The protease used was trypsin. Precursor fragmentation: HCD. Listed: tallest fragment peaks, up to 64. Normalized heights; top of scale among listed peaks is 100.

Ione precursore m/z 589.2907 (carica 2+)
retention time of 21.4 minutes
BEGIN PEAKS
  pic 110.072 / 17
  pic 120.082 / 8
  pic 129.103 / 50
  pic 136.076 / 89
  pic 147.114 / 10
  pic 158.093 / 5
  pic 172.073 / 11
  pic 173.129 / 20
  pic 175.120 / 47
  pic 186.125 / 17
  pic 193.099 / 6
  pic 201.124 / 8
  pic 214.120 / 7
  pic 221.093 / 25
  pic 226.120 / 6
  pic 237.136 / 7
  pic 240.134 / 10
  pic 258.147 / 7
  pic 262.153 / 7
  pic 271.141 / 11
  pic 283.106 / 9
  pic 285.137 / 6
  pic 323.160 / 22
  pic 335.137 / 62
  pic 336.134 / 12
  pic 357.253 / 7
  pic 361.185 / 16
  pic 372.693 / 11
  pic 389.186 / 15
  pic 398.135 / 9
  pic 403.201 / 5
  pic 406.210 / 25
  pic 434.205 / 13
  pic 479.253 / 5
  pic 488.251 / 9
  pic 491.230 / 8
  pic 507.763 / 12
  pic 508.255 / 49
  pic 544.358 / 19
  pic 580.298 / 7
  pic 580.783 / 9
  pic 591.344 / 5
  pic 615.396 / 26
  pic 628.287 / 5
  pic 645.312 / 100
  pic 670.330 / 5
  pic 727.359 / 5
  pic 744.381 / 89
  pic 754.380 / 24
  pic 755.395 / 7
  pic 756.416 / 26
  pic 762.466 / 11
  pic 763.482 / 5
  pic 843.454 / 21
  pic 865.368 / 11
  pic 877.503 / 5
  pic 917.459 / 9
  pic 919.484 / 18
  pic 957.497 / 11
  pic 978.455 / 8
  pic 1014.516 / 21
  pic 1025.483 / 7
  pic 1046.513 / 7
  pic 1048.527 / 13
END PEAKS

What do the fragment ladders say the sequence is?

Precursor neutral mass is 1176.567 Da (m/z 589.2907, charge state 2+).

y-ion ladder, read starting at the C-terminus, from H2O plus a proton (19.018):
y1 175.120: +156.102 = R
y? 361.185: +186.065 = perhaps W, or A + D, or E + G (order unknown)
y? 508.255: +147.070 = F
y? 645.312: +137.057 = H
y? 744.381: +99.069 = V
y? 843.454: +99.073 = V
y? 957.497: +114.043 = N
y? 1014.516: +57.019 = G
From the last y ion up to MH+: 163.06 = Y

b series, N-terminal end first, starting from the mass of a proton (1.007):
b2 221.093: +220.086 = perhaps G + Y (order unknown)
b3 335.137: +114.044 = N
b4 434.205: +99.068 = V
b6 670.330: +236.125 = perhaps H + V (order unknown)

The steps fix YGNVVHF<gap 186.065>R, where a mass stands for residues that they leave open.

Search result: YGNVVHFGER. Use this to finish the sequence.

186.065: GE, 186.064 by calculation
Whole peptide: calculated 1176.568 Da, measured 1176.567.

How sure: firm, 99%
Matched peaks: 110.072 [imm(H)] | 120.082 [imm(F)] | 136.076 [imm(Y)] | 158.093 [y1-17] | 172.073 [int GN] | 175.120 [y1] | 186.125 [int NV-28] | 193.099 [a2] | 214.120 [int NV] | 221.093 [b2] | 237.136 [int VH] | 271.141 [int GNV] | 285.137 [int HF] | 323.160 [y5^2] | 335.137 [b3] | 361.185 [y3] | 372.693 [y6^2] | 406.210 [a4] | 434.205 [b4] | 479.253 [y8^2] | 491.230 [y4-17] | 507.763 [y9^2] | 508.255 [y4] | 580.783 [prec-17^2] | 628.287 [y5-17] | 645.312 [y5] | 670.330 [b6] | 727.359 [y6-17] | 744.381 [y6] | 843.454 [y7] | 957.497 [y8] | 1014.516 [y9]